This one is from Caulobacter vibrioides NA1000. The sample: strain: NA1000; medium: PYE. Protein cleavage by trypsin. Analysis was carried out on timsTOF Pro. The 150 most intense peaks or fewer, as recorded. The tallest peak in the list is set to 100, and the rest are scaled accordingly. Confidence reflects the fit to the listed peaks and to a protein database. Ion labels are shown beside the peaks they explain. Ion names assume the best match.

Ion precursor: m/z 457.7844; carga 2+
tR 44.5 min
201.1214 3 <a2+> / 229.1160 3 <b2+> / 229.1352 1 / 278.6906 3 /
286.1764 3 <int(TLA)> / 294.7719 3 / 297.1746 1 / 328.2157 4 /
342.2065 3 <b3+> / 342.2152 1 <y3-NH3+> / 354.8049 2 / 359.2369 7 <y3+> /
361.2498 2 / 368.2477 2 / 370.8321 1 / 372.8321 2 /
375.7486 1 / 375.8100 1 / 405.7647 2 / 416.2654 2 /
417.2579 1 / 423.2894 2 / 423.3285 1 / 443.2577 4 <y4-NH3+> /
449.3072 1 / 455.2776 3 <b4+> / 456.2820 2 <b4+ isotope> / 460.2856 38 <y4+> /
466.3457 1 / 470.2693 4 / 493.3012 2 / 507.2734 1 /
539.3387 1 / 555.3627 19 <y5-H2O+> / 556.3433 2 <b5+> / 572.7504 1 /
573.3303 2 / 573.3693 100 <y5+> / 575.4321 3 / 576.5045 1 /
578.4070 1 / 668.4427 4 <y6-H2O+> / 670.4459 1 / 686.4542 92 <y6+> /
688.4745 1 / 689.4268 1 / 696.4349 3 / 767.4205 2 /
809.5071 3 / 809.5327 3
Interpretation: DLLLTLAR
Match probability: 0.99
Molecular formula: C41H75N11O12 | Calculated monoisotopic mass: 913.5597 Da | Mass error: -5.9 ppm | Protein: Valine--tRNA ligase (valS, Q9A8N3) | Order not shown by the fragments: D1-L2, L6-R8